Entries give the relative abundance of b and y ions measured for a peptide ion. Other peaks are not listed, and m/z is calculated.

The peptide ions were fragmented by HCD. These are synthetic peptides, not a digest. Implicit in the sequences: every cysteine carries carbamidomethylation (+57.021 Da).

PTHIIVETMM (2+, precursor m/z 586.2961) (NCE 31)
```
150.058  100 <y1>
199.108  1 <b2>
281.099  63 <y2>
281.671  5 <b5^2>
331.205  11 <b6^2>
336.167  35 <b3>
382.146  8 <y3>
395.727  15 <b7^2>
446.250  20 <b8^2>
449.251  81 <b4>
511.189  3 <y4>
562.335  79 <b5>
661.403  50 <b6>
790.446  55 <b7>
891.493  79 <b8>
1022.534  11 <b9>
```

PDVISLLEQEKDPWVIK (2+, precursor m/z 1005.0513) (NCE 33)
```
147.113  27 <y1>
213.087  81 <b2>
260.197  27 <y2>
312.155  100 <b3>
359.265  14 <y3>
425.239  18 <b4>
512.271  19 <b5>
625.356  18 <b6>
642.397  78 <y5>
1271.663  23 <y10>
1367.705  32 <b12>
1384.747  19 <y11>
1497.831  12 <y12>
1584.863  9 <y13>
```

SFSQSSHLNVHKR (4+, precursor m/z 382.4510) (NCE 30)
```
147.429  1 <y3^3>
175.119  49 <y1>
220.640  10 <y3^2>
235.108  21 <b2>
270.174  2 <y4^2>
301.847  5 <y7^3>
303.214  30 <y2>
327.196  6 <y5^2>
330.858  1 <y8^3>
359.869  6 <y9^3>
383.738  16 <y6^2>
431.565  8 <y11^3>
440.273  42 <y3>
452.267  54 <y7^2>
495.783  28 <y8^2>
539.299  100 <y9^2>
603.329  8 <y10^2>
646.845  19 <y11^2>
653.384  70 <y5>
766.468  50 <y6>
903.527  7 <y7>
1077.591  2 <y9>
```

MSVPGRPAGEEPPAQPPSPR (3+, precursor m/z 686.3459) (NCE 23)
```
219.080  7 <b2>
277.158  5 <y5^2>
318.148  7 <b3>
425.233  1 <y8^2>
456.257  1 <y4>
473.759  52 <y9^2>
553.309  14 <y5>
556.264  5 <b11^2>
604.790  4 <b12^2>
628.324  1 <b6>
653.316  1 <b13^2>
681.368  2 <y6>
688.835  1 <b14^2>
752.405  1 <y7>
752.864  5 <b15^2>
796.413  1 <b8>
821.918  2 <y16^2>
849.458  10 <y8>
870.445  100 <y17^2>
893.433  2 <b18^2>
919.979  8 <y18^2>
946.510  7 <y9>
963.495  10 <y19^2>
982.477  2 <b10>
1111.520  21 <b11>
1504.721  2 <b15>
```

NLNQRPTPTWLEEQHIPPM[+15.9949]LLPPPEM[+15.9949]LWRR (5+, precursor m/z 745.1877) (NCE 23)
```
175.119  3 <y1>
228.134  12 <b2>
399.878  10 <y9^3>
511.773  4 <b9^2>
550.787  5 <y8^2>
556.630  3 <y13^3>
588.981  45 <y14^3>
599.313  100 <y9^2>
604.812  5 <b10^2>
626.337  2 <b5>
626.676  2 <y15^3>
653.334  9 <b16^3>
655.856  5 <y10^2>
661.354  9 <b11^2>
685.685  3 <b17^3>
712.398  9 <y11^2>
715.048  3 <y17^3>
725.875  11 <b12^2>
758.062  3 <y18^3>
767.048  9 <b19^3>
801.077  11 <y19^3>
804.742  3 <b20^3>
824.437  7 <b7>
834.442  7 <y13^2>
838.771  6 <y20^3>
842.437  3 <b21^3>
882.968  17 <y14^2>
906.461  3 <y6>
922.956  7 <b15^2>
934.480  4 <y22^3>
939.490  3 <b24^3>
939.510  3 <y15^2>
979.498  11 <b16^2>
1022.538  3 <b9>
1150.068  4 <b19^2>
1206.610  5 <b20^2>
1208.617  3 <b10>
```

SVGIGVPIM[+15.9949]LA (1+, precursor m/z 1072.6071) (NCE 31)
```
244.129  3 <b3>
350.174  34 <y3>
414.235  3 <b5>
463.258  3 <y4>
513.303  3 <b6>
560.311  100 <y5>
659.380  5 <y6>
```

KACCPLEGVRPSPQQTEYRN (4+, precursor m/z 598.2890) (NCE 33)
```
133.061  25 <y1>
200.139  3 <b2>
260.604  2 <b4^2>
289.162  6 <y2>
309.130  12 <b5^2>
341.661  3 <y5^2>
360.170  7 <b3>
365.672  5 <b6^2>
430.194  4 <b7^2>
452.225  49 <y3>
508.239  1 <b9^2>
520.201  100 <b4>
570.280  3 <b15^3>
581.268  37 <y4>
586.289  11 <b10^2>
617.253  10 <b5>
634.816  3 <b11^2>
677.662  10 <y17^3>
678.332  81 <b12^2>
682.315  65 <y5>
688.339  2 <y11^2>
726.858  6 <b13^2>
730.337  22 <b6>
737.873  2 <y12^2>
753.365  8 <b19^3>
766.384  24 <y13^2>
790.887  44 <b14^2>
810.374  35 <y6>
830.906  26 <y14^2>
854.917  7 <b15^2>
859.380  5 <b7>
887.448  2 <y15^2>
916.402  2 <b8>
938.433  2 <y7>
1015.470  4 <b9>
1015.989  2 <y17^2>
```

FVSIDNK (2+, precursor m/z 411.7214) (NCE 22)
```
147.113  1 <y1>
245.137  1 <y4^2>
247.144  32 <b2>
261.156  11 <y2>
288.653  1 <y5^2>
334.176  2 <b3>
338.187  1 <y6^2>
376.183  6 <y3>
447.260  1 <b4>
489.267  4 <y4>
562.287  1 <b5>
576.299  100 <y5>
675.367  8 <y6>
```

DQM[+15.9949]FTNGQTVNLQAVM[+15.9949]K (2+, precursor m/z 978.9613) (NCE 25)
```
147.113  19 <y1>
244.093  38 <b2>
294.148  73 <y2>
391.128  100 <b3>
393.217  44 <y3>
464.254  86 <y4>
538.197  31 <b4>
592.312  49 <y5>
639.244  21 <b5>
705.396  30 <y6>
810.309  15 <b7>
819.439  88 <y7>
857.419  36 <y15^2>
918.508  34 <y8>
1019.555  69 <y9>
1039.415  10 <b9>
1138.483  13 <b10>
1147.614  17 <y10>
1204.635  42 <y11>
1318.678  35 <y12>
1419.726  22 <y13>
```